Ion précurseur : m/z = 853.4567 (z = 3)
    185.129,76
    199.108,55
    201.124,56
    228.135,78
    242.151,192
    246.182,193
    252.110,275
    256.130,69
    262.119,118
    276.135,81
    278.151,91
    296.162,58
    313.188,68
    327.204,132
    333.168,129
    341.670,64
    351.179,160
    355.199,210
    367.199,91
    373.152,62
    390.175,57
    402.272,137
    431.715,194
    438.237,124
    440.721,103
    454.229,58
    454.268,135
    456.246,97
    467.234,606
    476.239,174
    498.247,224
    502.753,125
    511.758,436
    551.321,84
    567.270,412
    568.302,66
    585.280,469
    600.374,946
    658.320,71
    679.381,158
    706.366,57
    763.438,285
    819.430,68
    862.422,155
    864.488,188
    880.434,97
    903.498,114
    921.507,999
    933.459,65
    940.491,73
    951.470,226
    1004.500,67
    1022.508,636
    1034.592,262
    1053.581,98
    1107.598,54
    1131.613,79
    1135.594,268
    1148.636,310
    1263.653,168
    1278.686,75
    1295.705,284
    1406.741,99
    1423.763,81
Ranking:
#1 HNVFSPPTAALQFNLGTYPTGVVK (confidence 99%)
Mods: none
Error: +6.0 ppm
Bond coverage: 18 of 23
Residues the ladder does not order: H1-N2, P7-T8, P19-T20, G21-V22, V23-K24
Matched peaks: 246.18 is y2; 402.27 is y4; 600.37 is y6; 763.44 is y7; 864.49 is y8; 921.51 is y9; 1034.59 is y10; 1148.64 is y11; 1295.71 is y12; 1423.76 is y13; 252.11 is b2; 351.18 is b3; 498.25 is b4; 585.28 is b5; 341.67 is b6^2; 880.43 is b8; 440.72 is b8^2; 951.47 is b9; 476.24 is b9^2; 1022.51 is b10; 511.76 is b10^2; 1135.59 is b11; 568.30 is b11^2; 1263.65 is b12; 819.43 is b15^2; 903.50 is y9-18; 1131.61 is y11-17; 1278.69 is y12-17; 1406.74 is y13-17; 333.17 is b3-18; 567.27 is b5-18; 862.42 is b8-18; 431.72 is b8-18^2; 933.46 is b9-18; 467.23 is b9-18^2; 1004.50 is b10-18; 502.75 is b10-18^2; 1107.60 is a11; 185.13 is internal AL; 199.11 is internal PT; 228.14 is internal NL; 242.15 is internal LQ; 256.13 is internal PTG; 262.12 is internal FN; 276.14 is internal QF; 278.15 is internal PPT-18; 296.16 is internal PPT; 313.19 is internal ALQ; 355.20 is internal PTGV; 367.20 is internal PPTA; 438.24 is internal PPTAA; 454.27 is internal PTAAL; 551.32 is internal PPTAAL

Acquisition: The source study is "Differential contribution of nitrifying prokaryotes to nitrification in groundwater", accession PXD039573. Groundwater filtered on 0.2 µm filters; phenol-chloroform protein extraction, SDS-PAGE, in-gel trypsin digestion; nanoLC-MS/MS on Q Exactive HF with TriVersa NanoMate chip coupling; search against metagenome-assembled genome proteins. The sample: material: groundwater filter biomass (0.2 µm); setting: karstic carbonate rock aquifer groundwater; extract: phenol-chloroform protein extract, in-gel tryptic digest. Proteins were proteolysed with trypsin. For these measurements the instrument was Q Exactive HF and fragmentation was done by HCD.